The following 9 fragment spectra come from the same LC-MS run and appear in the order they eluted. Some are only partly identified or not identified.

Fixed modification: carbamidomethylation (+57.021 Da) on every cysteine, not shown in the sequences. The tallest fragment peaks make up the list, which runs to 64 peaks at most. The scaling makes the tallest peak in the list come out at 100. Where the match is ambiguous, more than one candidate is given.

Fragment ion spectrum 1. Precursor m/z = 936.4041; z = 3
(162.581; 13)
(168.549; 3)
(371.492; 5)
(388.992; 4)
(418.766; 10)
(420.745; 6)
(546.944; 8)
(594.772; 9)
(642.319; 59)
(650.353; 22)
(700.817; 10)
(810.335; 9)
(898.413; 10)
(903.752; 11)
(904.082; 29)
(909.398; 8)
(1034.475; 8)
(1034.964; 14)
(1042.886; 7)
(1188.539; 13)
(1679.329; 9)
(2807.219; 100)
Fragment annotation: 642.319 y6, 810.335 y15²⁺, 1188.539 b12, 594.772 b12²⁺, 700.817 b14²⁺ +PD, 903.752 parent-H3PO4³⁺, 904.082 parent-H3PO4³⁺ 13C
Match: SAAPRPPSGHDDPDSPSQQAS(+79.97)PPESGR (toss-up); or SAAPRPPSGHDDPDS(+79.97)PSQQASPPESGR (long shot); or SAAPRPPSGHDDPDSPS(+79.97)QQASPPESGR (long shot)
The doubt is over which residue is modified.

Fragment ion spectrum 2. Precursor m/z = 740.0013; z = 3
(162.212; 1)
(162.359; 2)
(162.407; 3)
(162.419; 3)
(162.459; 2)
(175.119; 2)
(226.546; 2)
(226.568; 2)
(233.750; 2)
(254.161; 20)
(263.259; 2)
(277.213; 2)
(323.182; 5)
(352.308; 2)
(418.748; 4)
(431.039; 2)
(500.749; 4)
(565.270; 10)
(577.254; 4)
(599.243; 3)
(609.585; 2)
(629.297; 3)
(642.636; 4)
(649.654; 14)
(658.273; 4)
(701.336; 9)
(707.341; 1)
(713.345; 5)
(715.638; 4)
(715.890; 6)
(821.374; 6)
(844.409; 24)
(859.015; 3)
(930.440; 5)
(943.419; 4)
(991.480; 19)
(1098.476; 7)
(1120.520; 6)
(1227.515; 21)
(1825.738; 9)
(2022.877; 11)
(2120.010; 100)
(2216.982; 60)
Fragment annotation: 844.409 y7, 991.480 y8 +F, 1120.520 y9 +E, 629.297 y10²⁺ +H, 821.374 y14²⁺, 254.161 b2 +RP, 577.254 b5 +S(+79.97)GV, 1098.476 b10, 1227.515 b11 +E, 1825.738 b16, 323.182 b3-H3PO4, 500.749 b10-H3PO4²⁺, 565.270 b11-H3PO4²⁺, 707.341 parent-H3PO4³⁺
Match: RPS(+79.97)GVPESAHEFPCHGFVK (very likely)
PTMs: phosphorylation on S3
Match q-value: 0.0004
From protein: Antihemorrhagic factor cHLP-B (ahsg1, A0A6P6J1V4)
Residues: 393-411

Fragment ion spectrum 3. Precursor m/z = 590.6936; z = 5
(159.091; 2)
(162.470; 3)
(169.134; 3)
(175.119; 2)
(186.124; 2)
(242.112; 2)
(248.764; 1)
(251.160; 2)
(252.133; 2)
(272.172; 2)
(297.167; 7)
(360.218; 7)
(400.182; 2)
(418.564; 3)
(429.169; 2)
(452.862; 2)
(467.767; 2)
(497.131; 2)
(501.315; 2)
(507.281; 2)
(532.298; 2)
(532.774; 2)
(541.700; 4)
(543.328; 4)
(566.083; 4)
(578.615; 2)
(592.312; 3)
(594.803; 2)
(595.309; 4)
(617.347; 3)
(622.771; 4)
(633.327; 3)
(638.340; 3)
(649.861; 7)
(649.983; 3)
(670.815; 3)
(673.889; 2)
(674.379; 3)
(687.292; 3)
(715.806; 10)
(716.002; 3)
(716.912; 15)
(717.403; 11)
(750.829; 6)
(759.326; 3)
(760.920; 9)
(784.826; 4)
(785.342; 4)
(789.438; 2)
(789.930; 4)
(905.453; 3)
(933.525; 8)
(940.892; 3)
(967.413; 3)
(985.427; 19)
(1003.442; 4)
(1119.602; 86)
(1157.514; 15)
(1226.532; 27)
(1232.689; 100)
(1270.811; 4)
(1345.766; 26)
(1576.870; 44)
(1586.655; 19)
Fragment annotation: 175.119 y1 +R, 272.172 y2 +P, 360.218 y5²⁺ +KYR, 933.525 y7 +VD, 1119.602 y8 +W, 1232.689 y9 +L, 1345.766 y10 +L, 716.912 y11²⁺ +S, 507.281 y12³⁺ +S, 1576.870 y13 +G, 1003.442 b9, 1157.514 b11 +PG, 622.771 b12²⁺ +S, 687.292 b13²⁺ +E, 715.806 b14²⁺ +G, 759.326 b15²⁺ +S, 297.167 b3-H3PO4, 905.453 b9-H3PO4, 985.427 b9-H2O, 1226.532 b12-H2O, 1586.655 b16-H2O, 242.112 internal PGS, 159.091 imm W
Match: RAS(+79.97)PVSHSTPGSEGSSLLWVDKYRPR (very likely); or RASPVS(+79.97)HSTPGSEGSSLLWVDKYRPR (long shot)
The doubt is over which residue is modified.
PTMs: phosphorylation on S3
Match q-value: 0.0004
From protein: Replication factor C subunit 1 (LOC113044266, A0A6P6JJV5)
Residues: 555-580

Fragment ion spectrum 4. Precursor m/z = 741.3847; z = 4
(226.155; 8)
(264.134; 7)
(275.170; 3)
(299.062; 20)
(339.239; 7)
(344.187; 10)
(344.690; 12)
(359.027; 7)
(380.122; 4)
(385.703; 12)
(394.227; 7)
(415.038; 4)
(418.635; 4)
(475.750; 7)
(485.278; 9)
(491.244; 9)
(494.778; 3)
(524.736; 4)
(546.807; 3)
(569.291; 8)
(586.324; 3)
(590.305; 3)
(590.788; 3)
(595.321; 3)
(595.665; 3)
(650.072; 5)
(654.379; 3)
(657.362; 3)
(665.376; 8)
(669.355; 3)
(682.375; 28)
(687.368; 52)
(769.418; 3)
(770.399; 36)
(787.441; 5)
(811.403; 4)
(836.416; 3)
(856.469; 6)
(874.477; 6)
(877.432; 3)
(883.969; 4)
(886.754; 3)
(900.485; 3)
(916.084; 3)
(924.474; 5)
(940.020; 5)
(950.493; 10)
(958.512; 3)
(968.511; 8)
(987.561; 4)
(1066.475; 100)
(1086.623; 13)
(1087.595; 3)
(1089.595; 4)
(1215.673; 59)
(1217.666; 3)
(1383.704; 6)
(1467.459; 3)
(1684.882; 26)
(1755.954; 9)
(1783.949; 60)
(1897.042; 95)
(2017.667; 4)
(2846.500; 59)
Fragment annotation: 275.170 y2 +QK, 491.244 y4 +SE, 590.305 y5 +V, 687.368 y6 +P, 344.187 y6²⁺, 1066.475 y9 +PTT(+79.97), 226.155 b2 +KP, 339.239 b3 +L, 344.690 b6²⁺ +PDH, 787.441 b7 +V, 394.227 b7²⁺, 874.477 b8 +S, 987.561 b9 +I, 1086.623 b10 +V, 1215.673 b11 +E, 1684.882 b15, 1783.949 b16 +V, 595.321 b16³⁺, 1897.042 b17 +L, 665.376 b18³⁺ +P, 669.355 y6-H2O, 770.399 y7-H3PO4, 385.703 y7-H3PO4²⁺, 968.511 y9-H3PO4, 524.736 y9-H2O²⁺, 856.469 b8-H2O, 485.278 b9-H2O²⁺, 769.418 b14-H2O²⁺, 883.969 b16-NH3²⁺, 940.020 b17-H2O²⁺, 1089.595 b20-H3PO4²⁺, 1755.954 a16, 380.122 internal PTT(+79.97), 569.291 internal PKDEV, 682.375 internal PKDEVL
Match: KPLPDHVSIVEPKDEVLPTT(+79.97)PVSEQK (near certain)
PTMs: phosphorylation on T20

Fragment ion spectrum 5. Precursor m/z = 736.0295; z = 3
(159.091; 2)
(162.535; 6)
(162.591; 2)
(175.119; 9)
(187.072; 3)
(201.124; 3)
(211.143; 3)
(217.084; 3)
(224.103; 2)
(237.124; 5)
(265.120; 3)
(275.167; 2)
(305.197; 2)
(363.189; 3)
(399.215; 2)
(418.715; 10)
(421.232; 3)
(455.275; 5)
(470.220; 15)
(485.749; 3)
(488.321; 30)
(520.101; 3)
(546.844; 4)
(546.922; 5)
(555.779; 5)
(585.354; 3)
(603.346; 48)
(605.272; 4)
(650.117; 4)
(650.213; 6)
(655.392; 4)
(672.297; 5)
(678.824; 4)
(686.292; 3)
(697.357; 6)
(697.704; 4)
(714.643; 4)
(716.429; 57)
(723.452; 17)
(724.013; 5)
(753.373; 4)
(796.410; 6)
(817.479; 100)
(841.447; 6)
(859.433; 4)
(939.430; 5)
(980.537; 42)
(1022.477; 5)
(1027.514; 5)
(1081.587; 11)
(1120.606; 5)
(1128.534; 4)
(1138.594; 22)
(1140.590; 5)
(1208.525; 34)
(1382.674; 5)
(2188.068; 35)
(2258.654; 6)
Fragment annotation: 175.119 y1 +R, 488.321 y4 +SII, 603.346 y5 +D, 716.429 y6 +L, 817.479 y7 +T, 980.537 y8 +Y, 1081.587 y9 +T, 1138.594 y10 +G, 1382.674 y12 +DE, 753.373 b6, 939.430 b8 +AD, 470.220 b8²⁺, 1120.606 y10-H2O, 455.275 b4-H3PO4, 655.392 b6-H3PO4, 841.447 b8-H3PO4, 421.232 b8-H3PO4²⁺, 485.749 b9-H3PO4²⁺, 1027.514 b10-H3PO4, 1208.525 b11-H2O, 686.292 b12-H2O²⁺, 187.072 internal AD, 201.124 internal SI, 237.124 internal TY-CO, 265.120 internal TY
Match: KRTS(+79.97)SIADEGTYTLDSIIR (toss-up); or KRTSS(+79.97)IADEGTYTLDSIIR (long shot); or KRT(+79.97)SSIADEGTYTLDSIIR (long shot)
The doubt is over which residue is modified.

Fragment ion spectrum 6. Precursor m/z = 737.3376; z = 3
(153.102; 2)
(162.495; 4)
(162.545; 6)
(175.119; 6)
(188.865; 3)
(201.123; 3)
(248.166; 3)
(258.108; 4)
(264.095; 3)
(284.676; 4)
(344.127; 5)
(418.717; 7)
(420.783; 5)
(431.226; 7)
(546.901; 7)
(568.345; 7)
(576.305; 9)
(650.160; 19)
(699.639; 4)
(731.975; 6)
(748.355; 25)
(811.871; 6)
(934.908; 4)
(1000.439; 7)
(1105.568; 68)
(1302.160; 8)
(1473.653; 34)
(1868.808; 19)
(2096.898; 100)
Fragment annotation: 175.119 y1 +R, 576.305 y5, 748.355 y7 +GD, 431.226 y8²⁺ +L, 1105.568 y10 +PF, 811.871 y14²⁺, 1868.808 y16 +DM, 934.908 y16²⁺, 1000.439 y17²⁺ +M, 2096.898 y18 +P, 699.639 y18³⁺, 258.108 internal EQ, 344.127 internal PMD
Match: IPMDMMEQEPFLGDKASDR (near certain)
PTMs: none
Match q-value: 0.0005
From protein: Anion exchange protein (slc4a4a, A0A6P6K565)
Residues: 1050-1068

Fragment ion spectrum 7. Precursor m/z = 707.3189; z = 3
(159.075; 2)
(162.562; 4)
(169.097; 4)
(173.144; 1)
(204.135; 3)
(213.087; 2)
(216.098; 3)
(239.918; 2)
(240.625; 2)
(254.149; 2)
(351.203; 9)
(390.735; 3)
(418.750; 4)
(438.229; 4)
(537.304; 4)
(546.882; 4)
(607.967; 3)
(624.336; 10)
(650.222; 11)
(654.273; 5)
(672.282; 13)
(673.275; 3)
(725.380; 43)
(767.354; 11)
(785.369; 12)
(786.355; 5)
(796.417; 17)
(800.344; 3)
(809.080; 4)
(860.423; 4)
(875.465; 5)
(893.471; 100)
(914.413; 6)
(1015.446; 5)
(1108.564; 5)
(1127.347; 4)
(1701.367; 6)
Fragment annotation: 204.135 y2 +GK, 351.203 y3 +F, 537.304 y5 +SV, 624.336 y6 +S, 725.380 y7 +T, 796.417 y8 +A, 893.471 y9 +P, 1108.564 y11 +TN, 159.075 b2 +GT, 875.465 y9-H2O, 438.229 y9-H2O²⁺, 254.149 b3-H2O, 672.282 b7-H3PO4, 785.369 b8-H3PO4, 914.413 b9-H3PO4, 1015.446 b10-H3PO4, 169.097 internal PA, 216.098 internal TN
Match: GTLSDS(+79.97)EIETNPATSSVFGK (toss-up); or GTLS(+79.97)DSEIETNPATSSVFGK (toss-up); or GT(+79.97)LSDSEIETNPATSSVFGK (long shot)
The doubt is over which residue is modified.
From protein: MAP kinase-activating death domain protein (madd, A0A6P6PR78)
Residues: 1250-1269

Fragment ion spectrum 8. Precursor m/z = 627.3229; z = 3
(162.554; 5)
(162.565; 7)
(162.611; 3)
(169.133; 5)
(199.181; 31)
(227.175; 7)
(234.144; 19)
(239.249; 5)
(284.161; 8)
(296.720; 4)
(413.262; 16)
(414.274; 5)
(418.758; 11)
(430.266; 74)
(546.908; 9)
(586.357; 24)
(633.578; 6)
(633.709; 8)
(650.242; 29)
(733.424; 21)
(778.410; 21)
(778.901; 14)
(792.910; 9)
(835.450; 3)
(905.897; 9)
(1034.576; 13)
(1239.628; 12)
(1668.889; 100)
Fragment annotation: 234.144 y2 +SK, 430.266 y4 +PV, 586.357 y6 +GV, 733.424 y7 +F, 227.175 b2 +IL, 778.410 y15-H3PO4²⁺, 1668.889 y16-H3PO4, 199.181 a2, 284.161 internal PVS
Match: ILS(+79.97)DVTHSTIFGVPVSK (toss-up); or ILSDVT(+79.97)HSTIFGVPVSK (long shot); or ILSDVTHS(+79.97)TIFGVPVSK (long shot)
The doubt is over which residue is modified.

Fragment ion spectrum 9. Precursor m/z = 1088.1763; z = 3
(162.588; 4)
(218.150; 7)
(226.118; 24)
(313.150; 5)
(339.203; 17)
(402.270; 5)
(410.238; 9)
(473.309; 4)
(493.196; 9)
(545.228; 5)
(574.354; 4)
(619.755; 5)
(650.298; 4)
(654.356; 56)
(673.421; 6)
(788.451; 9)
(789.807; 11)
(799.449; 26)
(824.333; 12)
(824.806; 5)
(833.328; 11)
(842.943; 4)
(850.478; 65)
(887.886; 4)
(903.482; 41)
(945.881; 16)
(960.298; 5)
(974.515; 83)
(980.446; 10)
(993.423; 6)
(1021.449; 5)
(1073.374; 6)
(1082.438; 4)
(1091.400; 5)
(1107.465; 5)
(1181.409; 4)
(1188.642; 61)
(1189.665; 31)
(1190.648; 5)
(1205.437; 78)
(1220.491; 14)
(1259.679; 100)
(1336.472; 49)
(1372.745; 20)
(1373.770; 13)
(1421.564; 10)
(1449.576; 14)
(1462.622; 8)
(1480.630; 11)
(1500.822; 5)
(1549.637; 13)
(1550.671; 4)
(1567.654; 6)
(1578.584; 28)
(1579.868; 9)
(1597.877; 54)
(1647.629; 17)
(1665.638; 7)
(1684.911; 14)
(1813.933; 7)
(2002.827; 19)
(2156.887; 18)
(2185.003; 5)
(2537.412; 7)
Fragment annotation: 218.150 y2 +AK, 402.270 y4 +AL, 473.309 y5 +A, 574.354 y6 +T, 673.421 y7 +V, 788.451 y8 +D, 903.482 y9 +D, 974.515 y10 +A, 1188.642 y12 +TL, 1259.679 y13 +A, 1372.745 y14 +L, 1500.822 y15 +Q, 1597.877 y16 +P, 799.449 y16²⁺, 1684.911 y17 +S, 842.943 y17²⁺, 1813.933 y18 +E, 493.196 b4, 1091.400 b10, 1205.437 b11 +N, 1336.472 b12 +M, 1449.576 b13 +L, 1578.584 b14 +E, 789.807 b14²⁺, 1665.638 b15 +S, 833.328 b15²⁺, 945.881 b17²⁺ +PQ, 1579.868 y16-H2O, 960.298 b9-H2O, 993.423 b10-H3PO4, 1073.374 b10-H2O, 1107.465 b11-H3PO4, 619.755 b12-H3PO4²⁺, 1480.630 b14-H3PO4, 1567.654 b15-H3PO4, 1647.629 b15-H2O, 824.806 b15-NH3²⁺, 1421.564 a13, 226.118 internal PQ, 313.150 internal SPQ, 339.203 internal PQL, 410.238 internal PQLA
Match: HSHMS(+79.97)SSGSINMLESPQLATLADDVTAALAK (long shot); or HSHMSS(+79.97)SGSINMLESPQLATLADDVTAALAK (long shot); or HSHMSSS(+79.97)GSINMLESPQLATLADDVTAALAK (long shot); or HSHMSSSGS(+79.97)INMLESPQLATLADDVTAALAK (long shot)
The doubt is over which residue is modified.

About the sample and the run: The sample was sourced from Carassius carassius. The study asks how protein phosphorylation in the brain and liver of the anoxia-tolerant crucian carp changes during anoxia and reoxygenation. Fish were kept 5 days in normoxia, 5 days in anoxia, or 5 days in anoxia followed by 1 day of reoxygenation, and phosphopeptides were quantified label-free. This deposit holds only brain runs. Conditions of this sample: material: brain; extract: phosphopeptides (TiO2 enrichment). The proteins underwent trypsin digestion. The instrument was Q Exactive.